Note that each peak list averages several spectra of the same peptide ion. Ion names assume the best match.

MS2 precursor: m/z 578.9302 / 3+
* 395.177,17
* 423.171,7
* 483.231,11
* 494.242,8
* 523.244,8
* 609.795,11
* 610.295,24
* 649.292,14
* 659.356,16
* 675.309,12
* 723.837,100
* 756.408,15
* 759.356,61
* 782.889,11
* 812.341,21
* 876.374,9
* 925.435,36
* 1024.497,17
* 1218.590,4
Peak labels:
423.171  int(PMGH)
609.795  y10++
649.292  y5+
675.309  y11++
723.837  y12++
759.356  y13++
812.341  y6+
925.435  y7+
1024.497  y8+
1218.590  y10+
Proposed peptides: {"GC[Carbamidomethyl]APMGHVLYDEVMR": "firm, 99%"}
Mods: carbamidomethylation on C2 | Chemical formula: C73H115N21O22S3 | Theoretical neutral mass: 1733.7688 Da | Cleavages seen: 8 of 14 | Source protein: Transketolase, chloroplastic (Q7SIC9) | Protein's organism: Zea mays

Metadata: Organism of origin: Zea mays. How were the ions fragmented? By CID.